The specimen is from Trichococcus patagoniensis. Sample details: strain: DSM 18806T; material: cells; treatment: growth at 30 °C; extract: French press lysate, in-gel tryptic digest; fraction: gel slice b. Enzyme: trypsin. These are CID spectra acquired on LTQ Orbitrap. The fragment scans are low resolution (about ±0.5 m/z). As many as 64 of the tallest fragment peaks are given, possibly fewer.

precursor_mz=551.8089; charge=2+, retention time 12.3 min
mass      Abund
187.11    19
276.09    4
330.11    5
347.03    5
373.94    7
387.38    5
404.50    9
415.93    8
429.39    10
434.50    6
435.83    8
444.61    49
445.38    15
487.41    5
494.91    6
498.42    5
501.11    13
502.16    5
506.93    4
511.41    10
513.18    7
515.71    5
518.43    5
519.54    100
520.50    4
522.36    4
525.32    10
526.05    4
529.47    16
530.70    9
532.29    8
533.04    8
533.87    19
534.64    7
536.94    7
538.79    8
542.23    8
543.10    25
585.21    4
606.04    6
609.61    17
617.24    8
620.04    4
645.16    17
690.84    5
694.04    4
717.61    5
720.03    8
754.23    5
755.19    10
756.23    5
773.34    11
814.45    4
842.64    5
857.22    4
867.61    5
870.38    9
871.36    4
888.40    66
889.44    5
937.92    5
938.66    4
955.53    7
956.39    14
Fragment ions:
a2 187.11
y2 276.09
b3 330.11
y7(2+) 444.61
y8(2+) 501.11
y4 532.29
y6 773.34
y7-H2O 870.38
y7 888.40
y7 13C 889.44
b8 956.39
Best candidate: TIDQLQKEK (prob. 99%)
Mods: none
Formula: C47H83N13O17
Theoretical neutral mass: 1101.6030 Da
Mass error: +0.2 ppm
Explained intensity: 29%
Backbone bonds with an ion: 6 of 8
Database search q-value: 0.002
Organism: Trichococcus patagoniensis
Residues whose order the peaks leave open: Q4-L5, Q6-K7